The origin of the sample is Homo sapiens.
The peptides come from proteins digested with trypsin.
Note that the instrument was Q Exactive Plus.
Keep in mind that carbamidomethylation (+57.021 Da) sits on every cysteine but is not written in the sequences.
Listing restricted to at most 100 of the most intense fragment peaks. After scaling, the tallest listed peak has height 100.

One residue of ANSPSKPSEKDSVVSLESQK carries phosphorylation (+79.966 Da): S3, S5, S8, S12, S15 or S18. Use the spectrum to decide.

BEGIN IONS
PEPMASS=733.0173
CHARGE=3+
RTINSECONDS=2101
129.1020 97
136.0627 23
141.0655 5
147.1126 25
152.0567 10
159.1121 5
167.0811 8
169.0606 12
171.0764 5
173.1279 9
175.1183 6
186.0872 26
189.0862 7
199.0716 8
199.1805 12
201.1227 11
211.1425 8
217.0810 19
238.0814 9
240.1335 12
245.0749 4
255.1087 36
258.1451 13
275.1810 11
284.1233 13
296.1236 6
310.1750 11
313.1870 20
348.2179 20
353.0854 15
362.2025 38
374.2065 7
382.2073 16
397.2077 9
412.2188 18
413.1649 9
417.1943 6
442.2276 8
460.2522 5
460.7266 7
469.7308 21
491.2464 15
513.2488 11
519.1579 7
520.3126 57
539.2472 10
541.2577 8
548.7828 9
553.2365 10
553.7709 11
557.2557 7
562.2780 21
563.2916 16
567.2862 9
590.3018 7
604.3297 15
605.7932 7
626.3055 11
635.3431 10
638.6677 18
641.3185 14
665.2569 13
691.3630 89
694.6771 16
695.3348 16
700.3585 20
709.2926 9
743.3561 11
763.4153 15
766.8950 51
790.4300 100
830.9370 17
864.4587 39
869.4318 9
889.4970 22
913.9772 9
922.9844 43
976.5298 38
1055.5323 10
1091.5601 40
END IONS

What is seen for b3 at 353.0854 and y17++ at 922.9844 fits S3 and does not fit S5. Ion evidence (y14++ at 766.8950, y15++ at 830.9370 and y17++ at 922.9844) fits S3, not S8. y14++ at 766.8950, y17++ at 922.9844 and y10 at 1091.5601 can be explained by S3 but not by S12. Site assignment: S3 (ANS(ph)PSKPSEKDSVVSLESQK).

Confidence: 99%
Fragment assignments: 147.11: y1, 362.20: y3, 491.25: y4, 604.33: y5, 691.36: y6, 790.43: y7, 889.50: y8, 976.53: y9, 1091.56: y10, 766.90: y14++, 830.94: y15++, 922.98: y17++, 186.09: b2, 353.09: b3, 129.10: y1-H2O, 258.15: y2-NH3, 913.98: y17-H2O++, 169.06: b2-NH3, 255.11: b3-H3PO4, 519.16: b5-H2O, 567.29: b6-H3PO4, 562.28: b11-H3PO4++, 605.79: b12-H3PO4++, 869.43: b17-H3PO4++, 700.36: parent-H3PO4+++, 173.13: int SL-CO, 189.09: int SE-CO, 199.07: int SE-H2O, 201.12: int SL, 217.08: int SE, 313.19: int PSK, 417.19: int SLES, 442.23: int KPSE, 557.26: int PSEKD